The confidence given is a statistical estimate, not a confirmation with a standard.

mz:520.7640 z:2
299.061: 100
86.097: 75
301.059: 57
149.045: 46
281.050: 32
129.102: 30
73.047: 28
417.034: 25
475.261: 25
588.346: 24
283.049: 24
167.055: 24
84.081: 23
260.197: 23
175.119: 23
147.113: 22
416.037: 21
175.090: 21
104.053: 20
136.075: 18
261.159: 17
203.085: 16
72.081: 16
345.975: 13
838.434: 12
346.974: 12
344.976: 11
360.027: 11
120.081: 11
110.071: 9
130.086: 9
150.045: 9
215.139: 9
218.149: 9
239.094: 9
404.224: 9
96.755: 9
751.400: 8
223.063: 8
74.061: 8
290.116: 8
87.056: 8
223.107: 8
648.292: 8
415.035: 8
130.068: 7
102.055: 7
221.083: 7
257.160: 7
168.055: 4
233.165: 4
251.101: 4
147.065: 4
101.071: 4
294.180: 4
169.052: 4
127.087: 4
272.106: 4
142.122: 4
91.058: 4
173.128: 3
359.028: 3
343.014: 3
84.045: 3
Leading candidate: MASYLAATGR
ID confidence: 99%
Chemical formula: C44H73N13O14S; Calculated monoisotopic mass: 1039.5121 Da; Explained intensity: 27%; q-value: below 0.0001; From protein: Aconitate hydratase, mitochondrial (TRIADDRAFT_35443, B3RMW1); Residues: 270-279; Precursor neutral mass: 1039.513 Da
Fragment matches: 175.119 -> y1+; 404.224 -> y4+; 475.261 -> y5+; 588.346 -> y6+; 751.400 -> y7+; 838.434 -> y8+; 203.085 -> b2+; 290.116 -> b3+; 272.106 -> b3-H2O+; 175.090 -> a2+; 74.061 -> imm T; 86.097 -> imm L/I; 104.053 -> imm M; 136.075 -> imm Y

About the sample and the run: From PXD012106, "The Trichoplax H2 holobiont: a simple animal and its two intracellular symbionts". The sample was obtained from Trichoplax sp. H2. The sample: material: whole animals. Digestion of the proteins employed trypsin. Instrument and fragmentation method: Q Exactive, HCD.